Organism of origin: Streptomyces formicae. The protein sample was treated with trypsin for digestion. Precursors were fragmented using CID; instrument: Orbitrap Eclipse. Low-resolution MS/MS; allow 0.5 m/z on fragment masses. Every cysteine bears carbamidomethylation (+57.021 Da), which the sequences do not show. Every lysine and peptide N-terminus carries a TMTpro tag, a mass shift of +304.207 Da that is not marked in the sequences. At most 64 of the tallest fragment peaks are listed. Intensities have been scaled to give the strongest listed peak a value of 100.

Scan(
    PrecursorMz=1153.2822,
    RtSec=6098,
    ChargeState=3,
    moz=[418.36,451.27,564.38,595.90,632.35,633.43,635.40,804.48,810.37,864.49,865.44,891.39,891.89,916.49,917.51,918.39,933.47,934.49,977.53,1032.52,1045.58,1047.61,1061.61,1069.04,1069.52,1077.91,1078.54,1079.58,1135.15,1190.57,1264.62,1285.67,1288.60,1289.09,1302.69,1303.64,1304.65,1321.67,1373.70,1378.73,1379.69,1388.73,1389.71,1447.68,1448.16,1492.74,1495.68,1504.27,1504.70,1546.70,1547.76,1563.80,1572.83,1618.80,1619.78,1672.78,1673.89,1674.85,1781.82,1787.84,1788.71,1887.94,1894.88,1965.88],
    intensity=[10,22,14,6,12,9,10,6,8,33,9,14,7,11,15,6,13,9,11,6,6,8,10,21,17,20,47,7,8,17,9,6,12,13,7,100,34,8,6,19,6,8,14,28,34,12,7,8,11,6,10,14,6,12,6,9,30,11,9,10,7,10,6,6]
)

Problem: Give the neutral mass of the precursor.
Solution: 3456.825 Da; that is (m/z − 1.00728) times 3.

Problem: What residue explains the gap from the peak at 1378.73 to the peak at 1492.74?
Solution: Gap of 114.01 observed, consistent with residue mass 114.04 for asparagine (N).

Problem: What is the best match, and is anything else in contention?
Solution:
#1 LAEVTDQELPFAYLANGGGETIDNALK [almost certain]

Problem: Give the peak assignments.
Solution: [(451.27, "y1"), (564.38, "y2"), (635.40, "y3"), (864.49, "y5"), (977.53, "y6"), (1078.54, "y7"), (1264.62, "y9"), (1321.67, "y10"), (1378.73, "y11"), (1492.74, "y12"), (1563.80, "y13"), (1077.91, "y18++"), (418.36, "b1"), (933.47, "b6"), (1303.64, "b9"), (1547.76, "b11"), (1618.80, "b12"), (1781.82, "b13"), (891.39, "b13++"), (1894.88, "b14"), (1965.88, "b15"), (1448.16, "b25++"), (1504.70, "b26++"), (1546.70, "y13-NH3"), (916.49, "b6-NH3"), (1285.67, "b9-H2O"), (1288.60, "b22-H2O++"), (1061.61, "b7 or y7-NH3"), (1069.04, "b17++ or y18-H2O++"), (865.44, "y5 isotope"), (934.49, "b6 isotope"), (1079.58, "y7 isotope"), (1304.65, "b9 isotope"), (1379.69, "y11 isotope"), (1619.78, "b12 isotope")]

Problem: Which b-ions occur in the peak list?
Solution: b1, b6, b9, b11, b12, b13, b14, b15, b25 and b26.

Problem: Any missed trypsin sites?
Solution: Count: 0.